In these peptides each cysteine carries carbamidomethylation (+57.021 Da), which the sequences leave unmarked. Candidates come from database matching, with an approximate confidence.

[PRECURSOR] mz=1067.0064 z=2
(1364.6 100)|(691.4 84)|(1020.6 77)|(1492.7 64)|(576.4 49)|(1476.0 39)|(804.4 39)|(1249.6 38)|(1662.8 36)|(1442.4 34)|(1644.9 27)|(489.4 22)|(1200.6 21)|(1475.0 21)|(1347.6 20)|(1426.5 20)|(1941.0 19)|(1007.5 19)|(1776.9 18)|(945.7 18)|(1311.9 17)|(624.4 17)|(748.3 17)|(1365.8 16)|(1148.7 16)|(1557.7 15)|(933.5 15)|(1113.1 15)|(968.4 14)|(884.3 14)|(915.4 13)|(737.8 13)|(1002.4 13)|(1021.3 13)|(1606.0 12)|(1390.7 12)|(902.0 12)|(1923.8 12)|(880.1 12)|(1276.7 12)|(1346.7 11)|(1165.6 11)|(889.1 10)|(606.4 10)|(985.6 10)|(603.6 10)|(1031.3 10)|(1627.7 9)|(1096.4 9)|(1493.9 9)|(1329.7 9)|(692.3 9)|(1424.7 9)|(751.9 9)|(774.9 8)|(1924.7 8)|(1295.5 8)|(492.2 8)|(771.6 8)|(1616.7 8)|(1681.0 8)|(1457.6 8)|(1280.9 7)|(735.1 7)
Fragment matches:
- 489.4: y_4
- 576.4: y_5 +S
- 691.4: y_6 +D
- 804.4: y_7 +I
- 933.5: y_8 +E
- 1020.6: y_9 +S
- 1148.7: y_10 +Q
- 1249.6: y_11 +T
- 1364.6: y_12 +D
- 1492.7: y_13 +Q
- 1606.0: y_14 +L
- 1662.8: y_15 +G
- 1776.9: y_16 +N
- 889.1: y_16(2+)
- 945.7: y_17(2+) +L
- 884.3: b_8
- 985.6: b_9 +T
- 1200.6: b_11 +QS
- 1329.7: b_12 +E
- 1557.7: b_14 +ID
- 1346.7: y_12-H2O
- 1347.6: y_12-NH3
- 624.4: b_6-NH3
- 968.4: b_9-NH3
- 1096.4: b_10-NH3
- 1424.7: b_13-H2O
- 1627.7: b_15-NH3
- 1941.0: b_18-H2O
- 1616.7: a_15
- 1644.9: b_15 or y_15-H2O
- 692.3: y_6 13C
- 1365.8: y_12 13C
- 1493.9: y_13 13C
Ranked matches: {"NELNGLQDTQSEIDSNTVR": "near certain"}
Monoisotopic mass: 2131.9982 Da
Mass error: +0.0 ppm
Bond coverage: 14 of 18
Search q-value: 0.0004
Order not fixed by the main ion series: N1-E2, N16-R19

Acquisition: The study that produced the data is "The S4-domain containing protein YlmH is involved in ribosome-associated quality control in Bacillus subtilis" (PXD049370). The sample was taken from Bacillus subtilis subsp. subtilis str. 168. Experimental condition: strain: 168; material: cells; medium: LB; extract: anti-FLAG affinity pull-down, in-gel tryptic digest. Peptides were produced with trypsin as the protease. The experiment used Q Exactive Plus as its mass spectrometer. Fragment masses are of low resolution, good to about 0.5 m/z.